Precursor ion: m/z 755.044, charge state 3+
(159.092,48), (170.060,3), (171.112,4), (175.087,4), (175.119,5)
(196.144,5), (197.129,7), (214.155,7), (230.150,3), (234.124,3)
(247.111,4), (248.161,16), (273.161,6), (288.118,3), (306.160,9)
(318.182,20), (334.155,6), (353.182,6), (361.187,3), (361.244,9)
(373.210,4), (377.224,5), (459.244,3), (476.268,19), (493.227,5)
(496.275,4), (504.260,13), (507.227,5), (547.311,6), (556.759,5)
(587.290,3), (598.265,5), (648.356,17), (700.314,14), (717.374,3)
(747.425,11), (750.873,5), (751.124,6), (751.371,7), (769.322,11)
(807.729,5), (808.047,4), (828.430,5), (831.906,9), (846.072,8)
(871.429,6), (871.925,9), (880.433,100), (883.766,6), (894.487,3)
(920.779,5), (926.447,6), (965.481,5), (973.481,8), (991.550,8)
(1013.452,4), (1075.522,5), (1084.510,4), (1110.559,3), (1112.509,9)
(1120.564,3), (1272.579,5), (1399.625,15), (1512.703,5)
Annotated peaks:
159.092 W immonium
171.112 b2
230.150 y2-H2O
248.161 y2
288.118 internal TAD
306.160 internal FW-CO
318.182 b3
334.155 internal FW
361.244 y3
459.244 y4-NH3
476.268 y4
496.275 y9++
504.260 b4
547.311 y5
648.356 y6
717.374 y13++
747.425 y7
831.906 y16++
871.429 y17-H2O++
871.925 y17-NH3++
880.433 y17++
894.487 y8
973.481 y18++
991.550 y9
1075.522 y20++
1272.579 b12
Match: LGFWPGGDRDGNPFVTADITK (99%)
Modifications: none; Elemental formula: C103H151N27O31; Calculated monoisotopic mass: 2262.1069 Da; Explained intensity: 62%; Precursor neutral mass: 2262.110 Da

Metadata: The sample was prepared from Maribacter sp. MAR_2009_72. Conditions of this sample: strain: MAR_2009_72 (DSM 29384); material: cells; medium: HaHa_100V with 0.3 g/L casamino acids; treatment: galactose; dose: 2 g/L; time: harvest at OD600 0.25. The proteins had been digested by trypsin. Precursors were fragmented using HCD; instrument: Q Exactive HF.